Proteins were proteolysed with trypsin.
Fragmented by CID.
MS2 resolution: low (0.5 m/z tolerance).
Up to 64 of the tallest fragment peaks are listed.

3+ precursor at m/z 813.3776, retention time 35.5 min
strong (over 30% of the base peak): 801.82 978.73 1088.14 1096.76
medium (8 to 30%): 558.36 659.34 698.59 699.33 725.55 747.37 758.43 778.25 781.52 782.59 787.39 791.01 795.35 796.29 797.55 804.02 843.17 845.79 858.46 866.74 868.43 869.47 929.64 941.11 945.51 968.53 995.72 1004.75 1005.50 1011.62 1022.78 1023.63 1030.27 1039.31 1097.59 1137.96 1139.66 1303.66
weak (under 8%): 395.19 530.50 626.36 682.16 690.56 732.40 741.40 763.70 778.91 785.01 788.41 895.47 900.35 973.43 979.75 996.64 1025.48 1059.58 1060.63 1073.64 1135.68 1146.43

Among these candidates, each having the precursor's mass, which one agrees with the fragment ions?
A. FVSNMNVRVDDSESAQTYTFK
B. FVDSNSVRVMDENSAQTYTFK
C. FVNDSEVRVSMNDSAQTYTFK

Candidate B: FVDSNSVRVMDENSAQTYTFK. Count of matched b and y ions: 13 for A, 21 for B and 15 for C.

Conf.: 99%
Assignments:
1096.76 y19^2+
787.39 y6
858.46 y7
791.01 b14^2+
659.34 y5
845.79 y14^2+
929.64 y16-H2O^2+
1039.31 y18^2+
945.51 y8
941.11 b17^2+
1022.78 b18^2+
747.37 b13^2+
558.36 y4
1303.66 y11
995.72 y17^2+
732.40 b7-NH3
690.56 b12^2+
395.19 y3
1059.58 y9
530.50 y9^2+
1135.68 b10
788.41 y6 M+1